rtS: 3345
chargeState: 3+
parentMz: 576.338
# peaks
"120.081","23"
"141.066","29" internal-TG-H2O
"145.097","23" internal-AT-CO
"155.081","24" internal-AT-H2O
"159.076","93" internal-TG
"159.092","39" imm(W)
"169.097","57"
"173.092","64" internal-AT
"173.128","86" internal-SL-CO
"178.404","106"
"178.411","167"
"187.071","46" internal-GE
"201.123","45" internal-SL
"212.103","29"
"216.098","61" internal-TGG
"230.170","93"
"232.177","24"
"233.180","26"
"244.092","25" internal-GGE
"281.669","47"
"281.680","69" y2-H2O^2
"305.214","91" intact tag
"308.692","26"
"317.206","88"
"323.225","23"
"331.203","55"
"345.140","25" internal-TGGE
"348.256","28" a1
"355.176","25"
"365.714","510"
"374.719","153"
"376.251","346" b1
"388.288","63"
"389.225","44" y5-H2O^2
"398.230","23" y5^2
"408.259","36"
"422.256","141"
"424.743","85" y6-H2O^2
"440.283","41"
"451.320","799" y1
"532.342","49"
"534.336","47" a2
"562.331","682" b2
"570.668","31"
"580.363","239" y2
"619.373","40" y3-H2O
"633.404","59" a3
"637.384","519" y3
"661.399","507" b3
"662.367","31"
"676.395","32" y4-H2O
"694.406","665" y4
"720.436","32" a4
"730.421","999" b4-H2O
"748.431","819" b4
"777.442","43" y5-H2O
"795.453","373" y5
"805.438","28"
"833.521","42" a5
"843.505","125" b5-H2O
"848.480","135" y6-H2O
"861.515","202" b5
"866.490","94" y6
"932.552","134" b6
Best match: [TMTpro]-AWVSLATGGEK[TMTpro]
Match confidence: high, 99%
Calculated mass: 1725.9911 Da | Explained intensity: 81% | Cleavages seen: 10 of 10 | From protein: Coatomer subunit epsilon (COPE, O14579) | Residues: 187-197 | Neutral mass: 1725.992 Da | Order taken from the database: none

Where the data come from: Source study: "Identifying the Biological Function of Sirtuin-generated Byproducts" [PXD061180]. Origin (species): Homo sapiens. Conditions of this sample: strain: HCT116; material: cell lysate; extract: soluble fraction after 48-58 °C heat gradient; multiplexed treatments: water control, O-acetyl-ADP-ribose, ADP-ribose, nicotinamide, NAD, AMP (1 mM each). Digestion protease: trypsin. The instrument was Orbitrap Fusion Lumos, and the fragmentation method was HCD.